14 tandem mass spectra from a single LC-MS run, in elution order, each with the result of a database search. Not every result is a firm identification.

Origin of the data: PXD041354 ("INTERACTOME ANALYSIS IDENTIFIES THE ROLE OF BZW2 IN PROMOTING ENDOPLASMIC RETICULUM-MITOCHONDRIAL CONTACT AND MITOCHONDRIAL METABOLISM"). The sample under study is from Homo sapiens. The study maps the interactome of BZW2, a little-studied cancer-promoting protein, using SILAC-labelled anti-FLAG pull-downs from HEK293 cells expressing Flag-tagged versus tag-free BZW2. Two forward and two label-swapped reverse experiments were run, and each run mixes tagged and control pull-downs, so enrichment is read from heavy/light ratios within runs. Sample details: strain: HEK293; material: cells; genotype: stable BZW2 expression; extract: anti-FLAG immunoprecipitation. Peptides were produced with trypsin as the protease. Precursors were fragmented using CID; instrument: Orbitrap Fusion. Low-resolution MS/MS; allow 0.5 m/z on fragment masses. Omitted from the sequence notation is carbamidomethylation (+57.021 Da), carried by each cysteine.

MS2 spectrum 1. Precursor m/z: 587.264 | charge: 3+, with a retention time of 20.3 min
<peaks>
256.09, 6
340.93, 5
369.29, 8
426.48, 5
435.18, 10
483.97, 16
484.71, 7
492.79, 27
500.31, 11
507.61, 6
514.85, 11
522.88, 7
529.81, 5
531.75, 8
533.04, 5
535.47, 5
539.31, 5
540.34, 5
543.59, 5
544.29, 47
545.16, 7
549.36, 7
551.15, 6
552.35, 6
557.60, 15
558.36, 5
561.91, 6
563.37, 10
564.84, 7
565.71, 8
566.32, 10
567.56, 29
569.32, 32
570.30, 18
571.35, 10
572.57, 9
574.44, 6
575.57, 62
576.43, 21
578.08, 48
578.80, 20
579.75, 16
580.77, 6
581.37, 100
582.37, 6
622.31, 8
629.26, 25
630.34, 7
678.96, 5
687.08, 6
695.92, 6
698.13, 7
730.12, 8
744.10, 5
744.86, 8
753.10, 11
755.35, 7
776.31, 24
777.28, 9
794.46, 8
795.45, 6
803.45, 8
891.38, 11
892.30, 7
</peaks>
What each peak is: 256.09 = y2, 369.29 = y3, 435.18 = b9²⁺, 492.79 = b10²⁺, 500.31 = y4, 531.75 = y9²⁺, 566.32 = b11²⁺ or b6-H2O, 581.37 = precursor-H2O³⁺, 629.26 = y5, 630.34 = y5 iso1, 698.13 = b7, 753.10 = b14²⁺, 755.35 = b8, 776.31 = y6, 777.28 = y6 iso1, 794.46 = b15-H2O²⁺, 803.45 = b15²⁺, 891.38 = y7, 892.30 = y7 iso1
Candidates:
  SQHSSGNGNDFEMITK[Label:13C(6)15N(2)] - 99%
Precursor neutral mass: 1758.770 Da

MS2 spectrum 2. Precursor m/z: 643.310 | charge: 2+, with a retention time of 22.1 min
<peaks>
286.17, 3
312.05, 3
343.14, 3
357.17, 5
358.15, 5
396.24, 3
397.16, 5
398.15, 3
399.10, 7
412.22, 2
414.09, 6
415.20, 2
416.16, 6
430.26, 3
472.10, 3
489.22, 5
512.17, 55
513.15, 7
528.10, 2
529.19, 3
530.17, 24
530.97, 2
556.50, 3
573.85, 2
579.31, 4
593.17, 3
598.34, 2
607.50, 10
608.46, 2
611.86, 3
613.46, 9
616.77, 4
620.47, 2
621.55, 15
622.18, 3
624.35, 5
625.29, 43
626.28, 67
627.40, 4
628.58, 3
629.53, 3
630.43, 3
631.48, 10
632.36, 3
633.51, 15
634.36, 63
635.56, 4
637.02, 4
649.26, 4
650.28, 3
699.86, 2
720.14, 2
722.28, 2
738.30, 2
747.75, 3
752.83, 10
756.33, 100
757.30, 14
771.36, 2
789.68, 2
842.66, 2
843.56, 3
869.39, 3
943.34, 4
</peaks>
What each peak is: 312.05 = b3-H2O, 343.14 = y3, 399.10 = b4-H2O, 412.22 = y4-H2O, 430.26 = y4, 512.17 = b5-H2O, 530.17 = b5, 530.97 = b5 iso1, 634.36 = precursor-H2O²⁺, 738.30 = y7-H2O, 756.33 = y7, 757.30 = y7 iso1, 869.39 = y8, 943.34 = b9
Candidates:
  [Carbamyl]-GTQSIPNDSPAR - 85%
Precursor neutral mass: 1284.605 Da

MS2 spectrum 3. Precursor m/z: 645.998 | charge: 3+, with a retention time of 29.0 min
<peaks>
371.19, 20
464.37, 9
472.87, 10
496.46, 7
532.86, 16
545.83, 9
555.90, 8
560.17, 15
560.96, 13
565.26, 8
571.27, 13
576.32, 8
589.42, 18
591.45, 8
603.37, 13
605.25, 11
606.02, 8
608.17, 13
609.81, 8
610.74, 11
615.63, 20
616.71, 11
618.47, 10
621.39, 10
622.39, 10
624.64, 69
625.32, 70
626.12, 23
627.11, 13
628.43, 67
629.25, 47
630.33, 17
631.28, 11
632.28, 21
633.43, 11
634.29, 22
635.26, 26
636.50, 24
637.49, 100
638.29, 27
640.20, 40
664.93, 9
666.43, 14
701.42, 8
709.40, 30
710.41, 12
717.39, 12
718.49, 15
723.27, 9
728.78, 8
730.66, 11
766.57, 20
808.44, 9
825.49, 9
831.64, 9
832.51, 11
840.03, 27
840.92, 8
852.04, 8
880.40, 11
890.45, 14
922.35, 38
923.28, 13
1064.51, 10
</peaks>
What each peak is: 371.19 = b6²⁺, 464.37 = b8²⁺, 496.46 = y9-H2O²⁺, 605.25 = b5, 640.20 = precursor-H2O³⁺, 664.93 = b12²⁺, 666.43 = y12²⁺, 709.40 = y6, 710.41 = y6 iso1, 723.27 = b6-H2O, 766.57 = y14²⁺, 808.44 = y7 or b15²⁺, 840.03 = y15²⁺
Candidates:
  AWM[Oxidation]AEK[Label:13C(6)15N(2)]DANSVTSSLR[Label:13C(6)15N(4)]K[Label:13C(6)15N(2)] - 99%
Precursor neutral mass: 1934.972 Da

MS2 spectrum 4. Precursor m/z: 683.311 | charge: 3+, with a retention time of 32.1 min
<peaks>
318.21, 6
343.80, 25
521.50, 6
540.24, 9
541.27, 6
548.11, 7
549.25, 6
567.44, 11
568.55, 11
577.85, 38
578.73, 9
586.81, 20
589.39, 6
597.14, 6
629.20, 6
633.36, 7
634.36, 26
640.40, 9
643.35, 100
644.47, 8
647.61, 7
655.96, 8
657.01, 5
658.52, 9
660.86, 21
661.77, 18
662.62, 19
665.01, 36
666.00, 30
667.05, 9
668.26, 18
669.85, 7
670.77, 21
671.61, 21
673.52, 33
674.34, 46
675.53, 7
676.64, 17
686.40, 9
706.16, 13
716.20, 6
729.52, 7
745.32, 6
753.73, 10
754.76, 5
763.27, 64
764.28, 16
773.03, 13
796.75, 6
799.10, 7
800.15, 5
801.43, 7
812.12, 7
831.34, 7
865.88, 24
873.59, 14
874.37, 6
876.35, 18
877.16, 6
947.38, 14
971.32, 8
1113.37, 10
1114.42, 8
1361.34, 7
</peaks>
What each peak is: 318.21 = y2, 577.85 = b11-H2O²⁺, 586.81 = b11²⁺, 634.36 = b12-H2O²⁺, 643.35 = b12²⁺, 673.52 = y13-H2O²⁺, 706.16 = y6, 729.52 = b14²⁺, 745.32 = y7-H2O, 763.27 = y7, 764.28 = y7 iso1, 773.03 = b15²⁺, 801.43 = b16²⁺, 865.88 = b17²⁺, 876.35 = y8, 877.16 = y8 iso1, 947.38 = b18²⁺
Candidates:
  THTDTESEASILGDSGEYK[Label:13C(6)15N(2)] - 90%
Precursor neutral mass: 2046.911 Da

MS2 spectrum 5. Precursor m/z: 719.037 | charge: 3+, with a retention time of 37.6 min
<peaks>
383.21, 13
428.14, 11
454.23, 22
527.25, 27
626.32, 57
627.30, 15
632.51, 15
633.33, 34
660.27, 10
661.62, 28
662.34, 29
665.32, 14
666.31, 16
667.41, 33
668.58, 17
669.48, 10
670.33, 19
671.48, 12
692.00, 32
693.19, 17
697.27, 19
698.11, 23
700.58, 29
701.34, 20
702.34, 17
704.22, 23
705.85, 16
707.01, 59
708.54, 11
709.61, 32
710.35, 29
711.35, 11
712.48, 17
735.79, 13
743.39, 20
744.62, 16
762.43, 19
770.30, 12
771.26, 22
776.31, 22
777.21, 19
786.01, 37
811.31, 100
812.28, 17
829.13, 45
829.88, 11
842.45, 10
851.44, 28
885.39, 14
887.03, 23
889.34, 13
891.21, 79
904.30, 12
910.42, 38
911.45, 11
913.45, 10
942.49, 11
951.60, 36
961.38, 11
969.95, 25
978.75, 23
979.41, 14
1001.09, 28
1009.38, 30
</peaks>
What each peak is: 383.21 = y3, 454.23 = y4, 667.41 = y7, 668.58 = y7 iso1, 670.33 = b7, 743.39 = y15²⁺, 851.44 = b18²⁺, 887.03 = b19²⁺, 951.60 = b20²⁺, 1001.09 = b21²⁺
Candidates:
  VVLGDSVSTGTTDQQGGVAEVK[Label:13C(6)15N(2)] - 60%
Precursor neutral mass: 2154.089 Da

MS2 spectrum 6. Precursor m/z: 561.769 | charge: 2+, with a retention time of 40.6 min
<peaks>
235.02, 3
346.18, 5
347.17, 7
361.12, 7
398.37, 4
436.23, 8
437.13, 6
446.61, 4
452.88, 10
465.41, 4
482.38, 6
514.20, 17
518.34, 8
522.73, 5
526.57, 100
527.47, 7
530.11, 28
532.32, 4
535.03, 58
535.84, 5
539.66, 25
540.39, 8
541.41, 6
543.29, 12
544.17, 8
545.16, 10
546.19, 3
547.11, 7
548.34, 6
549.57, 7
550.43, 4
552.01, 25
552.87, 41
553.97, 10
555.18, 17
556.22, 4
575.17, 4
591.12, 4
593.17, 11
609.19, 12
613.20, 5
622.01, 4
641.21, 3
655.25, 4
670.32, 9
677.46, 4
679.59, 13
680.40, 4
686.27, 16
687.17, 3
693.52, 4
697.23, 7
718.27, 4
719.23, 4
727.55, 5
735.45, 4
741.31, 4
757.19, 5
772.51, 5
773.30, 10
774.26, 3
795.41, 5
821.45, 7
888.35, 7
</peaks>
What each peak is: 235.02 = b2, 452.88 = b4, 514.20 = y4, 552.87 = precursor-H2O²⁺, 591.12 = b6-H2O, 609.19 = b6, 613.20 = y5, 670.32 = y6, 741.31 = y7, 888.35 = y8
Candidates:
  SM[Oxidation]FAGVPTMR[Label:13C(6)15N(4)] - 70%
Precursor neutral mass: 1121.523 Da

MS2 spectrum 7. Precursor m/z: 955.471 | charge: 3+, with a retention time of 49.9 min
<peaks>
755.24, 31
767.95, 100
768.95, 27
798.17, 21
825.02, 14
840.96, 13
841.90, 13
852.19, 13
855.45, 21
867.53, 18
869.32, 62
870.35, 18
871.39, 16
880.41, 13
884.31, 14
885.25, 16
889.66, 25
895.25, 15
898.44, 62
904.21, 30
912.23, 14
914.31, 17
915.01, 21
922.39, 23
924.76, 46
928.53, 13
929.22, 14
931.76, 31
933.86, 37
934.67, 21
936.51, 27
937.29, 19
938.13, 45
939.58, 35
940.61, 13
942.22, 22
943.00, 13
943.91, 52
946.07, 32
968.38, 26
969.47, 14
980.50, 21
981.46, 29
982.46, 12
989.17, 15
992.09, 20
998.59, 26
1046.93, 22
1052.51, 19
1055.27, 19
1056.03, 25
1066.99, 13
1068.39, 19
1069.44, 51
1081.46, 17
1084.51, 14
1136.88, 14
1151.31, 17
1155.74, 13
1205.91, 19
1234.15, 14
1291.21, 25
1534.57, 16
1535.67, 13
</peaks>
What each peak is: 755.24 = y7, 841.90 = b17²⁺, 855.45 = y16²⁺, 869.32 = y8, 870.35 = y8 iso1, 898.44 = b18²⁺, 968.38 = y9, 969.47 = y9 iso1, 981.46 = b10, 982.46 = b10 iso1, 992.09 = y19²⁺, 998.59 = b20²⁺, 1056.03 = y20²⁺ or b21²⁺, 1068.39 = b11, 1069.44 = y10, 1084.51 = b22²⁺, 1234.15 = b25²⁺, 1291.21 = b26²⁺
Candidates:
  SGK[Label:13C(6)15N(2)]GDSTLQVSSGLNENLTVNGGGWNEK[Label:13C(6)15N(2)] - 90%
Precursor neutral mass: 2863.391 Da

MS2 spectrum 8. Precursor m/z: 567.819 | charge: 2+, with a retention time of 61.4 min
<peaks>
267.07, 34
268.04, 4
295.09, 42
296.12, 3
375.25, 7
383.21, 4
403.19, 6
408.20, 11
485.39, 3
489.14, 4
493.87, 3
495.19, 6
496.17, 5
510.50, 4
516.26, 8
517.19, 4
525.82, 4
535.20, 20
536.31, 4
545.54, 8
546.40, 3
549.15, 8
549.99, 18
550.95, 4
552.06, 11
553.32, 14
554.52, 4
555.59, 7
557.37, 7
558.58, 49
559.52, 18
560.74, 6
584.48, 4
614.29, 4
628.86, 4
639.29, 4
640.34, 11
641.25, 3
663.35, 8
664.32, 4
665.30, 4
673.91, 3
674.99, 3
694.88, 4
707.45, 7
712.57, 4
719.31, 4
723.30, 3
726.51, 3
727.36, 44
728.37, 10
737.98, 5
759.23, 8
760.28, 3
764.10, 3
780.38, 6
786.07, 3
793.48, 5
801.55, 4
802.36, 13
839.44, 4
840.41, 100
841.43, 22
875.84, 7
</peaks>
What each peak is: 267.07 = a2, 295.09 = b2, 383.21 = y3, 408.20 = b3, 495.19 = b4, 553.32 = y5, 554.52 = y5 iso1, 558.58 = precursor-H2O²⁺, 639.29 = b6, 640.34 = y6, 641.25 = y6 iso1, 727.36 = y7, 728.37 = y7 iso1, 840.41 = y8, 841.43 = y8 iso1
Candidates:
  FFLSSGLIDK[Label:13C(6)15N(2)] - 99%
Precursor neutral mass: 1133.623 Da

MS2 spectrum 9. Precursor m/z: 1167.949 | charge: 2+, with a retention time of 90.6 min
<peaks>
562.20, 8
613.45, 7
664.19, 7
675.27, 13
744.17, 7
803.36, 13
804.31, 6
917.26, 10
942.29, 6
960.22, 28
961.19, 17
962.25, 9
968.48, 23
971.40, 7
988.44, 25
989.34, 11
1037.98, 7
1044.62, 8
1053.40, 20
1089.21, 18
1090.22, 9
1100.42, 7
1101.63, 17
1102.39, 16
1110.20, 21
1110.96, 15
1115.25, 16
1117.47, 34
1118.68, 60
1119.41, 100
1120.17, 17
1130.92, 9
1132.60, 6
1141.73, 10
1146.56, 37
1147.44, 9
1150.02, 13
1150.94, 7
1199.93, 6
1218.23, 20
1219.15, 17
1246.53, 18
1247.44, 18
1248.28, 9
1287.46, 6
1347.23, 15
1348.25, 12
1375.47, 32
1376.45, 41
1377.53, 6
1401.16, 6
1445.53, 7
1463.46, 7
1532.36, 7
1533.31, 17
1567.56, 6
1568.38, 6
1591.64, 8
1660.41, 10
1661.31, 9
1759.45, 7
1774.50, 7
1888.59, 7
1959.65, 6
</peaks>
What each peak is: 562.20 = b4, 675.27 = b5, 744.17 = y6, 803.36 = b6, 804.31 = b6 iso1, 917.26 = b7, 942.29 = y8-H2O, 960.22 = y8, 961.19 = y8 iso1, 971.40 = b8-NH3, 988.44 = b8, 989.34 = b8 iso1, 1089.21 = y9, 1090.22 = y9 iso1, 1100.42 = b9-NH3, 1117.47 = b9, 1119.41 = precursor-H3PO4²⁺, 1218.23 = y10, 1219.15 = y10 iso1, 1246.53 = b10, 1247.44 = b10 iso1, 1347.23 = y11, 1348.25 = y11 iso1, 1375.47 = b11, 1445.53 = b12-NH3, 1532.36 = y13, 1591.64 = b13, 1660.41 = y14, 1661.31 = y14 iso1, 1959.65 = y16
Candidates:
  FVEWLQNAEEESES[Phospho]EGEEN - 85%
  FVEWLQNAEEES[Phospho]ESEGEEN - 5%
These differ only in where the modification sits.
Precursor neutral mass: 2333.883 Da

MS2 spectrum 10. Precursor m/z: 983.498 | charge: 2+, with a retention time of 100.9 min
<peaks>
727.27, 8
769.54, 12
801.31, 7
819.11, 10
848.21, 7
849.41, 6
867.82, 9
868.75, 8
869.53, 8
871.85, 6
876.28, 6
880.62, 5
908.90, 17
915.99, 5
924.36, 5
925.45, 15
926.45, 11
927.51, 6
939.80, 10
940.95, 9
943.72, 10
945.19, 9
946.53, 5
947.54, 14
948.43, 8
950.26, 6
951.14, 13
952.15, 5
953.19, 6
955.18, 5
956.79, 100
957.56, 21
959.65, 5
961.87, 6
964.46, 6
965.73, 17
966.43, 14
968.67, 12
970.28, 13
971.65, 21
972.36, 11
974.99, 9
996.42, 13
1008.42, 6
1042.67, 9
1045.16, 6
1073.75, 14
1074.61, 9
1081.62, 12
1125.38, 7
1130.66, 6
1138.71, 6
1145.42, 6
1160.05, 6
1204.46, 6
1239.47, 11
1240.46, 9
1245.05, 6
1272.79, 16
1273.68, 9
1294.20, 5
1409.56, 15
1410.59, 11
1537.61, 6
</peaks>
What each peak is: 727.27 = b7, 769.54 = y15²⁺, 819.11 = y16²⁺, 925.45 = y9, 926.45 = y9 iso1, 970.28 = b9, 996.42 = y10, 1125.38 = y11, 1239.47 = y12, 1240.46 = y12 iso1, 1409.56 = y14, 1410.59 = y14 iso1, 1537.61 = y15
Candidates:
  DTLVQGLNEAGDDLEAVAK[Label:13C(6)15N(2)] - 99%
Precursor neutral mass: 1964.981 Da

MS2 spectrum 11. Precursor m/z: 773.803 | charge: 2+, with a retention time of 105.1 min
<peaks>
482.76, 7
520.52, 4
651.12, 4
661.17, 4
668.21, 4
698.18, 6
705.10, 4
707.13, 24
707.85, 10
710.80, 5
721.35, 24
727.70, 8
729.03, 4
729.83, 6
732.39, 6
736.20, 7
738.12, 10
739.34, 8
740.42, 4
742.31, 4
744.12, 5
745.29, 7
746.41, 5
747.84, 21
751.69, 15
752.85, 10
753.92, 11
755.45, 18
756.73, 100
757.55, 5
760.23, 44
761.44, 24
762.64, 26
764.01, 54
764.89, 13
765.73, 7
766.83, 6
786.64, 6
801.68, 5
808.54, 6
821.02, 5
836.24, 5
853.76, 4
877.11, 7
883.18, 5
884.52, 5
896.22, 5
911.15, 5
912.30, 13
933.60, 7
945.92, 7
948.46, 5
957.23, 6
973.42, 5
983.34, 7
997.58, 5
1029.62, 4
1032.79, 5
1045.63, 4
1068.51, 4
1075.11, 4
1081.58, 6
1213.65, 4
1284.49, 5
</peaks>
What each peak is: 836.24 = b7, 896.22 = y8, 983.34 = b8, 1081.58 = b9-NH3, 1213.65 = b10, 1284.49 = b11
Candidates:
  [Carbamyl]-MVFETGQFDDAED - 35%
Precursor neutral mass: 1545.591 Da

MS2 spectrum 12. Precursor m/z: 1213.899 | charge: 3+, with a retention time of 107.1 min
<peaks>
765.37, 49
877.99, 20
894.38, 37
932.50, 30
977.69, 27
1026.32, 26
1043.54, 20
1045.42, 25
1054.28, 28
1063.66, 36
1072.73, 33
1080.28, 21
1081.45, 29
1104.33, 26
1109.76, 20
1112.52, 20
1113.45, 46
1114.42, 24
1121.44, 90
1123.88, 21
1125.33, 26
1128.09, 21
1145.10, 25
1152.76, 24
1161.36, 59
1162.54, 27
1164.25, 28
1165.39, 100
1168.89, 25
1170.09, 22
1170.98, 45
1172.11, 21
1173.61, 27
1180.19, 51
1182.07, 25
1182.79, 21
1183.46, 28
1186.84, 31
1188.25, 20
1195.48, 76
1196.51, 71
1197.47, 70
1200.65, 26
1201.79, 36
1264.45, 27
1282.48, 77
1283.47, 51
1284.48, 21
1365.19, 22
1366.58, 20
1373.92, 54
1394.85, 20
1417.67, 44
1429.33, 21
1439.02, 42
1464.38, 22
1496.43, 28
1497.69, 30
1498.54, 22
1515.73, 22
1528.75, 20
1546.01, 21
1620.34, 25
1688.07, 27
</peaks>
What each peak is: 765.37 = y6, 894.38 = y7, 932.50 = y15-H2O²⁺, 1072.73 = b19²⁺, 1109.76 = y28³⁺, 1183.46 = b10-NH3, 1195.48 = y9, 1196.51 = y9 iso1, 1282.48 = y10, 1283.47 = y10 iso1, 1373.92 = b24²⁺, 1429.33 = b25-H2O²⁺, 1515.73 = b13
Candidates:
  EALK[Label:13C(6)15N(2)]DEYDDLSDLTAAQQETLSDWESQFTFK[Label:13C(6)15N(2)] - 90%
Precursor neutral mass: 3638.675 Da

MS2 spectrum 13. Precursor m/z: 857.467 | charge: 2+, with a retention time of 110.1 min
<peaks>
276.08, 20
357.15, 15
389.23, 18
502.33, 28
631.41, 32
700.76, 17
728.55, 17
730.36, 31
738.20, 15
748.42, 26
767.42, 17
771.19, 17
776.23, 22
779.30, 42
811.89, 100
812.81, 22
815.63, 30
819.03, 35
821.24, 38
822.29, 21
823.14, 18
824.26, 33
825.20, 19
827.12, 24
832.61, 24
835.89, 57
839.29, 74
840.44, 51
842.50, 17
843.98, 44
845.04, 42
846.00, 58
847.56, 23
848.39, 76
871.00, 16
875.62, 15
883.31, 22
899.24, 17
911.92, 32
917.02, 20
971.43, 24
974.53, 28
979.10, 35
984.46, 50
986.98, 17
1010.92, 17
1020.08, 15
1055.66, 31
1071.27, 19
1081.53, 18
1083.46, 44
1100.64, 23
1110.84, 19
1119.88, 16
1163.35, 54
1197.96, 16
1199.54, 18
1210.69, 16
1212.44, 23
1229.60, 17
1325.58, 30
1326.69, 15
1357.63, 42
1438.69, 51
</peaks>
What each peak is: 276.08 = y2, 357.15 = b3, 389.23 = y3, 502.33 = y4, 631.41 = y5, 730.36 = y6, 779.30 = y13²⁺, 848.39 = precursor-H2O²⁺, 971.43 = y8, 984.46 = b8, 1083.46 = b9, 1100.64 = y9, 1229.60 = y10, 1325.58 = b11, 1326.69 = b11 iso1, 1357.63 = y11, 1438.69 = b12
Candidates:
  [Carbamyl]-LTVQEEQIVELIEK - 85%
Precursor neutral mass: 1712.919 Da

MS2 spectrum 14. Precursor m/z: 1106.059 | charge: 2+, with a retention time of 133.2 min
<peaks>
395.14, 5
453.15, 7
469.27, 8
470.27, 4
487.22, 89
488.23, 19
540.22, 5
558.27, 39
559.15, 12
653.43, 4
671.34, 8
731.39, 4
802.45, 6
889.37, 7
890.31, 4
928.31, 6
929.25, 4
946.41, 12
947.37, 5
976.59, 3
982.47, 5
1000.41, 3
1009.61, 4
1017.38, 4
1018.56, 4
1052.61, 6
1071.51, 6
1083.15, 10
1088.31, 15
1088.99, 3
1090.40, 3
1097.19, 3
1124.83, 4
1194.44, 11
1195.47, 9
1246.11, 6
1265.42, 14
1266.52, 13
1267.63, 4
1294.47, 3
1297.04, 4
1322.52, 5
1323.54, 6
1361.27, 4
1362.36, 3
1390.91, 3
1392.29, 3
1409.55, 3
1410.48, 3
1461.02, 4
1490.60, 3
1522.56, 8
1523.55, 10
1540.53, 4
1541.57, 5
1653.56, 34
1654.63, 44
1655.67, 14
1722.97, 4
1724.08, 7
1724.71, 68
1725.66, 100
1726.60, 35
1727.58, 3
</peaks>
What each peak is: 469.27 = y5-H2O, 487.22 = y5, 488.23 = y5 iso1, 540.22 = y6-H2O, 558.27 = y6, 559.15 = y6 iso1, 671.34 = y7, 802.45 = y8, 889.37 = y9, 890.31 = y9 iso1, 928.31 = y10-H2O, 929.25 = y10-H2O iso1, 946.41 = y10, 947.37 = y10 iso1, 982.47 = b8, 1000.41 = y11-NH3, 1017.38 = y11, 1194.44 = b10, 1195.47 = b10 iso1, 1265.42 = b11, 1266.52 = b11 iso1, 1322.52 = b12, 1409.55 = b13, 1410.48 = b13 iso1, 1522.56 = b14-H2O, 1540.53 = b14, 1541.57 = b14 iso1, 1653.56 = b15, 1724.71 = b16
Candidates:
  [Carbamyl]-YADTLFDILVAGSMLAPGGTR - 40%
Precursor neutral mass: 2210.103 Da